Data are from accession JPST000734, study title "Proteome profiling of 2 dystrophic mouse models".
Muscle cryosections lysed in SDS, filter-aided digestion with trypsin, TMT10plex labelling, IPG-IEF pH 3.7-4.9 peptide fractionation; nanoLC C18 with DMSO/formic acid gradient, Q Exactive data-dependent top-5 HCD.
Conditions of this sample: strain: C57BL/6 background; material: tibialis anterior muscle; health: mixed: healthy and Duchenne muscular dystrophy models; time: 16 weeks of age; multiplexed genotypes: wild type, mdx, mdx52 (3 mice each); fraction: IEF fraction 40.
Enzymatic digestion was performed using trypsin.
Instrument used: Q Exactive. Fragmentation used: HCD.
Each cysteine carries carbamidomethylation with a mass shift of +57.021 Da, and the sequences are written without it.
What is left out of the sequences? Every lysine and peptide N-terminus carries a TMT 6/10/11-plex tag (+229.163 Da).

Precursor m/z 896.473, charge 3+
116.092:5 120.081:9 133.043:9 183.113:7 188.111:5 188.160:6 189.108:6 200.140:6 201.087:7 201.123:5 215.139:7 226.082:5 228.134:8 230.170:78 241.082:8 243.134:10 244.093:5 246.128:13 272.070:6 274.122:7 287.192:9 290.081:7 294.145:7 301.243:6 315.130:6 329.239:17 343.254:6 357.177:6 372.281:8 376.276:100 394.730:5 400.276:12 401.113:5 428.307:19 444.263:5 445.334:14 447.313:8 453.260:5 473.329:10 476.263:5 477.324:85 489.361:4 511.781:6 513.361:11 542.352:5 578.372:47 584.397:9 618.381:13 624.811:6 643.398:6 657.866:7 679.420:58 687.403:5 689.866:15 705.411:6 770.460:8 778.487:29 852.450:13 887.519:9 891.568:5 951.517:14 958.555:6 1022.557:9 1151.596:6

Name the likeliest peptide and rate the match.
VVW[Trp->Kynurenin]SM[Oxidation]VAENLEECIVTTTK
P(correct): 90%
Lower-ranked matches: none

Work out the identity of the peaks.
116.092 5 ?
120.081 9 ?
133.043 9 imm(C(cam))
183.113 7 int. VT-H2O
188.111 5 ?
188.160 6 ?
189.108 6 ?
200.140 6 int. NL-CO
201.087 7 int. AE
201.123 5 int. VT
215.139 7 int. LE-CO
226.082 5 int. EN-H2O
228.134 8 int. NL
230.170 78 whole tag
241.082 8 ?
243.134 10 int. LE
244.093 5 int. EN
246.128 13 int. CI-CO
272.070 6 int. EC-H2O
274.122 7 int. CI
287.192 9 ?
290.081 7 int. EC
294.145 7 ?
301.243 6 a1
315.130 6 int. AEN
329.239 17 b1
343.254 6 ?
357.177 6 int. ENL
372.281 8 ?
376.276 100 y1
394.730 5 ?
400.276 12 ?
401.113 5 ?
428.307 19 b2
444.263 5 ?
445.334 14 ?
447.313 8 ?
453.260 5 ?
473.329 10 ?
476.263 5 ?
477.324 85 y2
489.361 4 ?
511.781 6 ?
513.361 11 ?
542.352 5 ?
578.372 47 y3
584.397 9 ?
618.381 13 b3
624.811 6 ?
643.398 6 ?
657.866 7 ?
679.420 58 y4
687.403 5 b4-H2O
689.866 15 ?
705.411 6 b4
770.460 8 ?
778.487 29 y5
852.450 13 b5
887.519 9 b6-CH4SO
891.568 5 y6
951.517 14 b6
958.555 6 b7-CH4SO
1022.557 9 b7
1151.596 6 b8

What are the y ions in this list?
y1, y2, y3, y4, y5 and y6.